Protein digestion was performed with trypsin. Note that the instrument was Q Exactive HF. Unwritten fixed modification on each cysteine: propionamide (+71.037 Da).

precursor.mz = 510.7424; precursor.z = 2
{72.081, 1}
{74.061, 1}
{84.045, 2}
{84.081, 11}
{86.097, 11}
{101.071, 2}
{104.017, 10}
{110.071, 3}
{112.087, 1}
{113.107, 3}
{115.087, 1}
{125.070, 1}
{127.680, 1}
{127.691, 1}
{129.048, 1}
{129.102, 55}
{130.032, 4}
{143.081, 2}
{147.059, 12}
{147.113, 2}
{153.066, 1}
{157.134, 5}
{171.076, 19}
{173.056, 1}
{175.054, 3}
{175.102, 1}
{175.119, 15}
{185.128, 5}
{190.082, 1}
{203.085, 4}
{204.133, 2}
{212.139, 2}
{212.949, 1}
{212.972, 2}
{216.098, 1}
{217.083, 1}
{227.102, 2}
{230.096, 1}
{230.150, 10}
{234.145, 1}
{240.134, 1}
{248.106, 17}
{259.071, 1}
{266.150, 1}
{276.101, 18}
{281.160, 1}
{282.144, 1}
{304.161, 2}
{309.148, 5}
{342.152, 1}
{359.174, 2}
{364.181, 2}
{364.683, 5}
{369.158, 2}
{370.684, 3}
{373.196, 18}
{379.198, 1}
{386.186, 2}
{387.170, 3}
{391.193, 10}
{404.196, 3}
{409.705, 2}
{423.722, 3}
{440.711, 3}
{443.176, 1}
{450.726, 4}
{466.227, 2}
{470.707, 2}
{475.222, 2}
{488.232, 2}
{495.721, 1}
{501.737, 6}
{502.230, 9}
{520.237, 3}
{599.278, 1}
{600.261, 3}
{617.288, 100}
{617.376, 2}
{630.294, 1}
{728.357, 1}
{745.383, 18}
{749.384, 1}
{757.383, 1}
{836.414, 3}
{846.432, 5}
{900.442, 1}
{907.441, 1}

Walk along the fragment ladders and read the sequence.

A precursor at m/z 510.7424 with charge 2+ means a neutral mass of 1019.470 Da.

y series from the C-terminal end, starting value H2O + H+ (19.018):
y1 175.119: +156.101 = R
y2 304.161: +129.042 = E
y3 391.193: +87.032 = S
y4 520.237: +129.044 = E
y5 617.288: +97.051 = P
y6 745.383: +128.095 = K
y7 846.432: +101.049 = T
Delta mass, final y ion to intact peptide (MH+): 174.05 = C(+71.04)

With a proton (1.007) as the starting point, the b ladder from the N-terminus reads:
b2 276.101: +275.094 = tentatively C(+71.04) + T, or M(+15.99) + Q, order unknown
b3 404.196: +128.095 = K
b5 630.294: +226.098 = tentatively E + P, order unknown
From the last b ion to the whole peptide (MH+ - H2O): 372.17 = a mass that would fit W + W

Match: CTKPESER, calculated mass 1019.471 Da.

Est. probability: 99%
Matched peaks:
74.061	immonium T
84.045	immonium E-H2O
84.081	immonium K-NH3
112.087	immonium R-NH3
147.059	a1
175.119	y1
212.139	TK-H2O internal
217.083	ES internal
227.102	PE internal
230.150	TK internal
248.106	a2
276.101	b2
304.161	y2
309.148	y5++
364.683	y6-NH3++
373.196	y6++
386.186	b3-H2O
387.170	b3-NH3
391.193	y3
404.196	b3
423.722	y7++
443.176	PESE internal
501.737	p-H2O++
502.230	p-NH3++
520.237	y4
599.278	y5-H2O
600.261	y5-NH3
617.288	y5
630.294	b5
728.357	y6-NH3
745.383	y6
846.432	y7